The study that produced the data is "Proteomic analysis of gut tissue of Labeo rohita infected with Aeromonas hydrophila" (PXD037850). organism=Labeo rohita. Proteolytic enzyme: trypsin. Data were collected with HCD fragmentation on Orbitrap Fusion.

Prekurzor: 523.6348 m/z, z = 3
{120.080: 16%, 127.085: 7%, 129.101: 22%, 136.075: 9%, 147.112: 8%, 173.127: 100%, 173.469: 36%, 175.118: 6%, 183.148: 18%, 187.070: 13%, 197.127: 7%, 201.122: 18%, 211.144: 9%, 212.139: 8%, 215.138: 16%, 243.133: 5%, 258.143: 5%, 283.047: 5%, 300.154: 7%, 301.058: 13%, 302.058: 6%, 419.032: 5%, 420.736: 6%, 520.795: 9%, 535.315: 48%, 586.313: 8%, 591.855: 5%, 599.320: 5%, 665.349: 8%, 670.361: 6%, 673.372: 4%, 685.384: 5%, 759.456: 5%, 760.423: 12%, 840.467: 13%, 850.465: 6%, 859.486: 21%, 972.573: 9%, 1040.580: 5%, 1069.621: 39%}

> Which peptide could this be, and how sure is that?
#1 SLGEIPIVENELKK [0.99]

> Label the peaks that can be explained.
129.10 is y1-H2O; 147.11 is y1; 173.13 is a2; 183.15 is internal IP-CO; 187.07 is internal GE; 201.12 is b2; 211.14 is internal IP; 215.14 is internal EI-CO; 243.13 is internal EI; 258.14 is b3; 300.15 is internal LGE; 535.32 is y9++; 591.86 is y10++; 760.42 is y6; 859.49 is y7; 972.57 is y8; 1069.62 is y9

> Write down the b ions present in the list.
b2 and b3.

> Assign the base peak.
The signal at m/z 173.127 is annotated a2: the first 2 residues (SL), charge 1+, minus CO.

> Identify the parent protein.
Coatomer subunit beta (ROHU_024192, A0A498MP80), residues 482 to 495.

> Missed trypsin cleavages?
No cut occurred after K13, so the count is 1.